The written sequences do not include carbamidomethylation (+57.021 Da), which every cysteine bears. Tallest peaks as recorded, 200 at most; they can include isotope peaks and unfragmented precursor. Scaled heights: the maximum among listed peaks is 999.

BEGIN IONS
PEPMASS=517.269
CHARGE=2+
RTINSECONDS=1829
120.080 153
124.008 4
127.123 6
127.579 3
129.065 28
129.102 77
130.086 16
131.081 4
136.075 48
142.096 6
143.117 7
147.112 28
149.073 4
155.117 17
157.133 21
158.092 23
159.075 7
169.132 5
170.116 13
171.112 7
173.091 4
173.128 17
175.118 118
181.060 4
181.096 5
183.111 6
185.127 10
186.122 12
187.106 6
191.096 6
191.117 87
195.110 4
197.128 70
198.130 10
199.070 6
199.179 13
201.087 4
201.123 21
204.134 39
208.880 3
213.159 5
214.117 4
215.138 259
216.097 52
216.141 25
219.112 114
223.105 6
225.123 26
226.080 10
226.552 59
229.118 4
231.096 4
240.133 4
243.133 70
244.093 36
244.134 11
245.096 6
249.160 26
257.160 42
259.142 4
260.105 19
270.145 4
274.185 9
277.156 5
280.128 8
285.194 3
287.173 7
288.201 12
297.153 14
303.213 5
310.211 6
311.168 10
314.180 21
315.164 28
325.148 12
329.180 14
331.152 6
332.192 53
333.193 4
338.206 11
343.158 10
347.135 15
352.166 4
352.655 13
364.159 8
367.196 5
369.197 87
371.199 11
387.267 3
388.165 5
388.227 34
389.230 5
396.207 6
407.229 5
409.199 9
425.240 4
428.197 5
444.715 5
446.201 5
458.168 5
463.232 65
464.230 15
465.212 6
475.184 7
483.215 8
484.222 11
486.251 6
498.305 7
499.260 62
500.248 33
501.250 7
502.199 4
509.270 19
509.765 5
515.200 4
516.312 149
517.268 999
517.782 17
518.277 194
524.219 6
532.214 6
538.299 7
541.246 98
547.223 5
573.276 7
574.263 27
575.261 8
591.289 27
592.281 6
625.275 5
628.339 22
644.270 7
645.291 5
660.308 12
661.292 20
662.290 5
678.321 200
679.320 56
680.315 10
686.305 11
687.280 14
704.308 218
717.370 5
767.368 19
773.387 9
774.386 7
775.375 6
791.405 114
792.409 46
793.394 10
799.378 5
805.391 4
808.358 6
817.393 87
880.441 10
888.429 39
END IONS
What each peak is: 147.11 [y1], 204.13 [y2], 332.19 [y3], 463.23 [y4], 591.29 [y5], 678.32 [y6], 791.41 [y7], 396.21 [y7++], 243.13 [b2], 129.10 [y1-H2O], 130.09 [y1-NH3], 186.12 [y2-H2O], 187.11 [y2-NH3], 314.18 [y3-H2O], 315.16 [y3-NH3], 446.20 [y4-NH3], 574.26 [y5-NH3], 660.31 [y6-H2O], 661.29 [y6-NH3], 331.15 [y6-NH3++], 773.39 [y7-H2O], 225.12 [b2-H2O], 338.21 [b3-H2O], 425.24 [b4-H2O], 215.14 [a2], 517.27 [p++], 311.17 [int(ISQ-H2O)], 329.18 [int(ISQ)], 347.14 [int(SQM)], 388.17 [int(QMQ)], 216.14 [a2 iso1], 244.13 [b2 iso1], 333.19 [y3 iso1], 662.29 [y6-NH3 iso1], 679.32 [y6 iso1], 774.39 [y7-H2O iso1], 792.41 [y7 iso1]
Call: EIISQMQGK
Estimated confidence: secure
Modifications: none
Formula: C43H76N12O15S
Calculated mass: 1032.5274 Da
Cleavages seen: 7 of 8
Protein's organism: Fervidobacterium pennivorans
Residues whose order the peaks leave open: E1-I2
Probably co-isolated: FAIYGDGHR/2 at m/z 518.25, with 175.12 [y1], 219.11 [b2], 369.20 [y3], 484.22 [y4], 541.25 [y5], 704.31 [y6], 817.39 [y7], 888.43 [y8]

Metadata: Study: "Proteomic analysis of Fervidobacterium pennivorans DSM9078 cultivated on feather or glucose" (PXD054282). Organism(s): Fervidobacterium pennivorans DSM 9078. Sample details: strain: DSM 9078; genome: CP003260. Protease for the digest: trypsin. Measurements were performed with Orbitrap Exploris 480 as the instrument.